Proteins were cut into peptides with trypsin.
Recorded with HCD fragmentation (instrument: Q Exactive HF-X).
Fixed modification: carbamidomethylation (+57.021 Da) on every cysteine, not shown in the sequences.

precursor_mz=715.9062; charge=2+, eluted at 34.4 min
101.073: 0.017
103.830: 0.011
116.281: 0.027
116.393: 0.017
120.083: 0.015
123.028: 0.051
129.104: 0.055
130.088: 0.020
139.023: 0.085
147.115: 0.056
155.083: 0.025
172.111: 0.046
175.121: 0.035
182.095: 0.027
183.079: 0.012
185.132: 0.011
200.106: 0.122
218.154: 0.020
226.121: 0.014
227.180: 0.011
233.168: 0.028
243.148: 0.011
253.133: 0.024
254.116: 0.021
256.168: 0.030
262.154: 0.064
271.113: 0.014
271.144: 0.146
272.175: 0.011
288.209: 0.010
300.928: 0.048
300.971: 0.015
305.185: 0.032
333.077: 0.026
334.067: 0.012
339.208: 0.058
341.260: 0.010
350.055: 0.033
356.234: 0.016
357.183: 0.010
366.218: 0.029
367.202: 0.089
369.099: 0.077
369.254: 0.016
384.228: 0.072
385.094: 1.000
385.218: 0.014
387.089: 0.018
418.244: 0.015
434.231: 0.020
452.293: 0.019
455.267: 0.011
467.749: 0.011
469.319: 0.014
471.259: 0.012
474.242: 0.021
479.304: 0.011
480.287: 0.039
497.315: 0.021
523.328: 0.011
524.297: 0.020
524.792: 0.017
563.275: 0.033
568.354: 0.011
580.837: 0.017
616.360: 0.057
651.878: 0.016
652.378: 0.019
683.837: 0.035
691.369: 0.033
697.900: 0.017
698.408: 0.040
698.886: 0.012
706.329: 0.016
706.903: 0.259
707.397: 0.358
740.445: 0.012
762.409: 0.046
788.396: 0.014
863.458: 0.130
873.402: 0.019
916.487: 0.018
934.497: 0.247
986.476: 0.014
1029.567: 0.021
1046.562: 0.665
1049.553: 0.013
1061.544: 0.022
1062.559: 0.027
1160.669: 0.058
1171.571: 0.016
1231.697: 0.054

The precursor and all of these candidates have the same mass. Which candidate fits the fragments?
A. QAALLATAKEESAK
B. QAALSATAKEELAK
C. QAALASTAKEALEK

Choose A, QAALLATAKEESAK. Matched b and y ions: 22 for A, 12 for B and 11 for C.

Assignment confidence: very strong, 99%
Peak annotations: 101.073 (a(1)) | 129.104 (y(1)-H2O) | 130.088 (y(1)-NH3) | 147.115 (y(1)) | 172.111 (a(2)) | 182.095 (b(2)-H2O) | 183.079 (b(2)-NH3) | 200.106 (b(2)) | 218.154 (y(2)) | 243.148 (a(3)) | 253.133 (b(3)-H2O) | 254.116 (b(3)-NH3) | 256.168 (int AAL) | 271.144 (b(3)) | 305.185 (y(3)) | 356.234 (a(4)) | 366.218 (b(4)-H2O) | 367.202 (b(4)-NH3) | 369.254 (int AALL) | 384.228 (b(4)) | 434.231 (y(4)) | 467.749 (y(9)++) | 469.319 (a(5)) | 479.304 (b(5)-H2O) | 480.287 (b(5)-NH3) | 497.315 (b(5)) | 524.297 (y(10)++) | 563.275 (y(5)) | 568.354 (b(6)) | 580.837 (y(11)++) | 616.360 (y(12)++) | 651.878 (y(13)++) | 652.378 (b(7)-NH3) | 691.369 (y(6)) | 706.903 (parent-H2O++) | 707.397 (parent-NH3++) | 740.445 (b(8)) | 762.409 (y(7)) | 863.458 (y(8)) | 916.487 (y(9)-H2O) | 934.497 (y(9)) | 1029.567 (y(10)-H2O) | 1160.669 (y(11)) | 1231.697 (y(12))